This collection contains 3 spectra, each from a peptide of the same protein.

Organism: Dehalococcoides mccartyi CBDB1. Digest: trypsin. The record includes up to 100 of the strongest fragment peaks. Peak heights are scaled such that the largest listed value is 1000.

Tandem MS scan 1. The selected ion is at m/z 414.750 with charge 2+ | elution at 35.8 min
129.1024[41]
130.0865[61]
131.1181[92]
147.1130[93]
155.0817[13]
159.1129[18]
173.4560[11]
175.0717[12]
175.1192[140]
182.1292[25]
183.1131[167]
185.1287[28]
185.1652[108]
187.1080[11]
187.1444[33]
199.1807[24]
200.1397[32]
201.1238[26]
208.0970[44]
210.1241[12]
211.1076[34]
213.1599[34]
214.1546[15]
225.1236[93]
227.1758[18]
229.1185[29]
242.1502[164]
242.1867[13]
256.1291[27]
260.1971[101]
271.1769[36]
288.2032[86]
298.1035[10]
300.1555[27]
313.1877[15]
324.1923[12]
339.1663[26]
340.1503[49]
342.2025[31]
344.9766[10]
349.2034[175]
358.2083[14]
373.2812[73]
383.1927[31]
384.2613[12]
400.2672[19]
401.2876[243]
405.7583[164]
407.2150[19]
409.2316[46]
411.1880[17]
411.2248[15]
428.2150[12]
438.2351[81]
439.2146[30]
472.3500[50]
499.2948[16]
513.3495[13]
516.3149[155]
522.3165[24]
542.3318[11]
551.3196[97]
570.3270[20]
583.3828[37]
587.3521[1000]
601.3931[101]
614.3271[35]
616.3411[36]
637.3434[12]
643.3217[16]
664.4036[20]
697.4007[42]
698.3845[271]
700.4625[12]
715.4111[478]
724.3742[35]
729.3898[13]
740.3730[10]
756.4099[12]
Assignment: IQADIIR (confident)
Identified fragments: 587.3521: y(5), 715.4111: y(6), 698.3845: y(6)-NH3, 401.2876: y(3), 349.2034: y(6)-H2O^2+, 242.1502: b(2), 516.3149: y(4), 175.1192: y(1), 225.1236: b(2)-NH3, 288.2032: y(2), 697.4007: y(6)-H2O, 271.1769: y(2)-NH3, 342.2025: internal DII, 229.1185: internal DI, 300.1555: internal ADI, 201.1238: internal DI-CO, 199.1807: internal II-CO, 570.3270: y(5)-NH3, 227.1758: internal II, 411.1880: b(4)-NH3, 313.1877: b(3), 214.1546: a(2), 358.2083: y(6)^2+, 428.2150: b(4), 384.2613: y(3)-NH3

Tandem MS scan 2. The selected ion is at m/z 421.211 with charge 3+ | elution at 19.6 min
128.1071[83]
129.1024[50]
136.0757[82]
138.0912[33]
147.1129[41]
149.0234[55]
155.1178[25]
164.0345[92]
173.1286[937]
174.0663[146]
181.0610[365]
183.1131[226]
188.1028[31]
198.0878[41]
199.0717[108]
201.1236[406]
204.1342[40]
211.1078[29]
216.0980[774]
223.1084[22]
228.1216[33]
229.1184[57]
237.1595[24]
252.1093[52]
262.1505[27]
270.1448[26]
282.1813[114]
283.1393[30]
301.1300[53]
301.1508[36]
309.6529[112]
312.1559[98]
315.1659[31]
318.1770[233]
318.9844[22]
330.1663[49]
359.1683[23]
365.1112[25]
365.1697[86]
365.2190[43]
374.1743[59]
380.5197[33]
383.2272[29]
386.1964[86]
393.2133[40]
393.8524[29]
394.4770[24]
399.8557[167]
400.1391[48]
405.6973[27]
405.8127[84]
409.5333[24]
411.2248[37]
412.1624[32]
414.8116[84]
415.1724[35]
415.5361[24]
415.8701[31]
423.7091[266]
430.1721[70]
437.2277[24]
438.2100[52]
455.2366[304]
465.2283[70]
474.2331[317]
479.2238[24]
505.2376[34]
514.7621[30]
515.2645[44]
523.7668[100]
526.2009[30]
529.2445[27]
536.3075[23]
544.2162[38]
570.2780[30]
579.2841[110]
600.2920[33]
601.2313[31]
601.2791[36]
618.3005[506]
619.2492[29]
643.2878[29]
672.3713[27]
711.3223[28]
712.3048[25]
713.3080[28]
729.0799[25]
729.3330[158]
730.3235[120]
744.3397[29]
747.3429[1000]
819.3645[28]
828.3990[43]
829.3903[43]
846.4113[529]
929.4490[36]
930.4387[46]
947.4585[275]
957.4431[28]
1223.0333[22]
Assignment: SQVTVEYHNGK (confident)
Identified fragments: 747.3429: y(6), 173.1286: internal VT-CO, 216.0980: b(2), 846.4113: y(7), 618.3005: y(5), 201.1236: internal VT, 474.2331: y(8)^2+, 455.2366: y(4), 947.4585: y(8), 423.7091: y(7)^2+, 318.1770: y(3), 183.1131: internal VT-H2O, 729.3330: y(6)-H2O, 309.6529: y(5)^2+, 579.2841: y(10)-NH3^2+, 199.0717: b(2)-NH3, 523.7668: y(9)^2+, 312.1559: internal TVE-H2O, 365.1697: y(6)-H2O^2+, 136.0757: imm. Y, 465.2283: y(8)-H2O^2+, 430.1721: internal EYH, 374.1743: y(6)^2+, 229.1184: internal VE, 301.1300: internal YH, 438.2100: y(4)-NH3, 252.1093: internal HN, 129.1024: y(1)-H2O, 330.1663: internal TVE, 930.4387: y(8)-NH3, 829.3903: y(7)-NH3, 828.3990: y(7)-H2O, 198.0878: b(2)-H2O, 147.1129: y(1), 204.1342: y(2), 544.2162: internal EYHN, 601.2791: y(5)-NH3, 301.1508: y(3)-NH3, 929.4490: y(8)-H2O, 415.1724: internal YHN, 228.1216: y(4)^2+, 412.1624: internal EYH-H2O, 188.1028: a(2), 415.8701: precursor-NH3^3+ 13C, 315.1659: b(3), 514.7621: y(9)-H2O^2+, 211.1078: internal VE-H2O, 529.2445: internal VEYH, 415.5361: precursor-NH3^3+, 437.2277: y(4)-H2O

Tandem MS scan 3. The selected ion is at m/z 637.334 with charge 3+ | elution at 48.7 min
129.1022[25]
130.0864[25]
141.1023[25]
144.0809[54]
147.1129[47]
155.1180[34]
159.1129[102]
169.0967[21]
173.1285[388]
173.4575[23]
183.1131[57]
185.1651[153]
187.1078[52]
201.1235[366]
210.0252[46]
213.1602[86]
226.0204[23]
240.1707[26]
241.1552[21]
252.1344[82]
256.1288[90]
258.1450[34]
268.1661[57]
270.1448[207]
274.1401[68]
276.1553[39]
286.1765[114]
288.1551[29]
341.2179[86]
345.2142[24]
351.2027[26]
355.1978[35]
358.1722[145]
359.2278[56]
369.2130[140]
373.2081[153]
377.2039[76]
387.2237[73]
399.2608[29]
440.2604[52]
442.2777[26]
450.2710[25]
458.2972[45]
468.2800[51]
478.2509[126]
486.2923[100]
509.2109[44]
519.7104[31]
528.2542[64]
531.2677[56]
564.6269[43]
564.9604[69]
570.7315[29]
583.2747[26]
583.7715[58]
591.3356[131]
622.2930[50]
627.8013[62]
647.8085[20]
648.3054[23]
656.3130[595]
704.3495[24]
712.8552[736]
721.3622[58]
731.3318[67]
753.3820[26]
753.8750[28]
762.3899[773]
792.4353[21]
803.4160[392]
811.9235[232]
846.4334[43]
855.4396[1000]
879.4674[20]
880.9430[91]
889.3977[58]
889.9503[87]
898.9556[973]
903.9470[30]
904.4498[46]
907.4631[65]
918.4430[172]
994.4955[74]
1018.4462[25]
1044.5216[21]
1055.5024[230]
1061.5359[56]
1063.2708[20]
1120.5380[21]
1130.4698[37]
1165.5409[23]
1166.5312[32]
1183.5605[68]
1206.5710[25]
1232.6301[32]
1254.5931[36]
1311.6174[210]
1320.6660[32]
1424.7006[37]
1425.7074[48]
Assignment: ISSVVIGAQHDPDITTEK (confident)
Identified fragments: 855.4396: y(16)^2+, 898.9556: y(17)^2+, 762.3899: y(14)^2+, 712.8552: y(13)^2+, 656.3130: y(12)^2+, 803.4160: y(7), 173.1285: a(2), 201.1235: b(2), 811.9235: y(15)^2+, 1055.5024: y(9), 1311.6174: y(12), 270.1448: b(3)-H2O, 918.4430: y(8), 185.1651: internal VI-CO, 373.2081: internal SSVV, 369.2130: b(4)-H2O, 591.3356: y(5), 478.2509: y(4), 286.1765: internal SVV, 159.1129: internal SV-CO, 486.2923: b(5), 256.1288: internal SSV-H2O, 889.9503: y(17)-H2O^2+, 213.1602: internal VI, 341.2179: internal VIGA, 377.2039: y(3), 387.2237: b(4), 274.1401: internal SSV, 1183.5605: y(10), 528.2542: y(9)^2+, 627.8013: y(11)^2+, 583.7715: y(10)-NH3^2+, 183.1131: b(2)-H2O, 268.1661: internal SVV-H2O, 359.2278: a(4), 187.1078: internal SV, 468.2800: b(5)-H2O, 1425.7074: y(13) 13C, 147.1129: y(1), 458.2972: a(5), 846.4334: y(16)-H2O^2+, 276.1553: y(2), 1424.7006: y(13), 1254.5931: y(11), 258.1450: y(2)-H2O, 1166.5312: y(10)-NH3, 399.2608: internal SVVI, 288.1551: b(3), 753.8750: y(14)-NH3^2+, 583.2747: y(10)-H2O^2+, 753.3820: y(14)-H2O^2+, 129.1022: y(1)-H2O, 130.0864: y(1)-NH3, 1165.5409: y(10)-H2O, 169.0967: internal SV-H2O

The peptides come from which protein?
S-adenosylmethionine synthase (metK, Q3ZZN7).

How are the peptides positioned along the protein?
SQVTVEYHNGK (183-193), ISSVVIGAQHDPDITTEK (197-214), IQADIIR (215-221).

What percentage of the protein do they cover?
Residue count: 36 covered of 406 total (9%).